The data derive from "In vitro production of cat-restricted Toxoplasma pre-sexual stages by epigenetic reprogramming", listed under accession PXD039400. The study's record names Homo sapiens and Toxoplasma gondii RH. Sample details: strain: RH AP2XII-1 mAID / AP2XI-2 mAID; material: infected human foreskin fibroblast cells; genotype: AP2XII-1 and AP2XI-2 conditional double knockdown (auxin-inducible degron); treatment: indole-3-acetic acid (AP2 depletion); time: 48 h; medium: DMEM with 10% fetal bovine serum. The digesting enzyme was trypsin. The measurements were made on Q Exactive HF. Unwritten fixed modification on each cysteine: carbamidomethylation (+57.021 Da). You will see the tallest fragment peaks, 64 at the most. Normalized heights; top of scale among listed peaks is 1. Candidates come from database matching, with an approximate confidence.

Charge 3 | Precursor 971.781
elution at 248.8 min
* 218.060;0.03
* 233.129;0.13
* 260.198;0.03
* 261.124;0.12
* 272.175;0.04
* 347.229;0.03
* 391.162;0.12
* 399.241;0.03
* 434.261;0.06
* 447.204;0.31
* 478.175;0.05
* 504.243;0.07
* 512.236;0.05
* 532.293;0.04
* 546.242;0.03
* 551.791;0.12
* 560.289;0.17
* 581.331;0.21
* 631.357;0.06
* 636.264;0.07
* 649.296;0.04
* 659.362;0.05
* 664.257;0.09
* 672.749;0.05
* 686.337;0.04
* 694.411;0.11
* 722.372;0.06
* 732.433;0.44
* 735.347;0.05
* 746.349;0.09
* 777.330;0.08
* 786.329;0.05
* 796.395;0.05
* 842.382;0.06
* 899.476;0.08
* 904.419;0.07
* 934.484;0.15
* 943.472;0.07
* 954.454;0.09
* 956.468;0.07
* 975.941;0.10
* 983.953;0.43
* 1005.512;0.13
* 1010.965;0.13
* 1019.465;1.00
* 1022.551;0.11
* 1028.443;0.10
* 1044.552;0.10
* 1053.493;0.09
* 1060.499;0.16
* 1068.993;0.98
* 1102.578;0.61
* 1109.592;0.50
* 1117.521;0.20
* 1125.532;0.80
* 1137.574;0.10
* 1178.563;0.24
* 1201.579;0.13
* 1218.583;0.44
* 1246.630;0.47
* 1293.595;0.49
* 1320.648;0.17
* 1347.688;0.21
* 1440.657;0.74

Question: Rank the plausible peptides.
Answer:
1. GCPYWIVACNTDETHSAEQIFSSLK (99%)

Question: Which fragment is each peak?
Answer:
260.20	y2+
347.23	y3+
434.26	y4+
581.33	y5+
694.41	y6+
1022.55	y9+
1109.59	y10+
1246.63	y11+
1347.69	y12+
796.40	y14++
983.95	y17++
1019.47	y18++
1068.99	y19++
1125.53	y20++
1218.58	y21++
218.06	b2+
478.18	b4+
664.26	b5+
777.33	b6+
934.48	y8-NH3+
1005.51	y9-NH3+
1010.97	y18-NH3++
1060.50	y19-NH3++
636.26	a5+
233.13	int PY-CO
261.12	int PY
399.24	int WIV
447.20	int PYW
560.29	int PYWI